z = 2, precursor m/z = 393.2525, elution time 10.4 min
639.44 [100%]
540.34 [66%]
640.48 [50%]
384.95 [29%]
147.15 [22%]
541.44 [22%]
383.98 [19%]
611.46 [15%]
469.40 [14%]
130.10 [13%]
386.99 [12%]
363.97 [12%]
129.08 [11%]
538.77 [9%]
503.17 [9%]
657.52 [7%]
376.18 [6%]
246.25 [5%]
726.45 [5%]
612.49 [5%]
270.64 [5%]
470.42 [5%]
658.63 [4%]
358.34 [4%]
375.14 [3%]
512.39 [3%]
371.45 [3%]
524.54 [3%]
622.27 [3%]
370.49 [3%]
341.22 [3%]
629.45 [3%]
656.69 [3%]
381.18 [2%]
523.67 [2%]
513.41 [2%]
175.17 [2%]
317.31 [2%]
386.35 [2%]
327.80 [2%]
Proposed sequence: RIAQAVK
Assignment confidence: 99%
Matched intensity: 68%
From protein: Small ribosomal subunit protein bS18 (rpsR, Q8A5S6)
Protein positions: 68-74
Marked peaks: 129.08 is a1 or y1-H2O; 130.10 is y1-NH3; 147.15 is y1; 246.25 is y2; 317.31 is y3; 341.22 is b3; 469.40 is b4; 470.42 is b4 isotope; 512.39 is a5; 540.34 is b5; 541.44 is b5 isotope; 611.46 is a6 or y6-H2O; 629.45 is y6; 639.44 is b6; 640.48 is b6 isotope

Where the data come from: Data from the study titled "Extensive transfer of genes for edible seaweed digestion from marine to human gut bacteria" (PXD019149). The sample was prepared from Bacteroides thetaiotaomicron. Conditions of this sample: strain: 3731. Peptides were produced with trypsin as the protease. Measured on LTQ Orbitrap Classic (CID). Fragment masses are of low resolution, good to about 0.5 m/z.